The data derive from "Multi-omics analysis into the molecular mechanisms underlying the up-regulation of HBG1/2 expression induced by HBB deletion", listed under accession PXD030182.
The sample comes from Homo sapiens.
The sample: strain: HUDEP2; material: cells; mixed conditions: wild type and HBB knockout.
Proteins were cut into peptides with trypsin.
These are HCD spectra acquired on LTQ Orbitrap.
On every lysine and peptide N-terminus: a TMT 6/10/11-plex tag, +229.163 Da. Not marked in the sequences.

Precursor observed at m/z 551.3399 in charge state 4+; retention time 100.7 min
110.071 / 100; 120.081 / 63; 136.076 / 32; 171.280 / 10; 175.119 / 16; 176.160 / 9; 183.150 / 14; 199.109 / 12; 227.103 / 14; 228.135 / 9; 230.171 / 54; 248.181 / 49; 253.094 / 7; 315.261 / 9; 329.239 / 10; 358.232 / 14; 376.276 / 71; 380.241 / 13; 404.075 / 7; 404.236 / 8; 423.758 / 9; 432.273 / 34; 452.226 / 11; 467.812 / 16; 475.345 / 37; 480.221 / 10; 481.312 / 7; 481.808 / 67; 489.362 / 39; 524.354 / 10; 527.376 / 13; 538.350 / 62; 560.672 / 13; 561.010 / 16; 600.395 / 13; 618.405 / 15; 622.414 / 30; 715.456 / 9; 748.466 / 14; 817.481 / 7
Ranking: {"FKEVIPISDPELK": "confident"}
Modifications: only the fixed ones | Theoretical neutral mass: 2201.3280 Da | Mass error: +1.1 ppm | Intensity explained: 50% | Cleavages seen: 7 of 12 | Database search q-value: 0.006 | Protein: Serine/threonine-protein phosphatase 4 regulatory subunit 3A (PPP4R3A, Q6IN85) | Position in protein: 246-258
Peak assignments:
ion	m/z
F immonium	120.081
PE-CO internal	199.109
PE internal	227.103
whole tag	230.171
y4²⁺	358.232
y1	376.276
b3-NH3²⁺	423.758
b3²⁺	432.273
b4²⁺	481.808
y2	489.362
b5²⁺	538.350
y3-H2O	600.395
y3	618.405
y4	715.456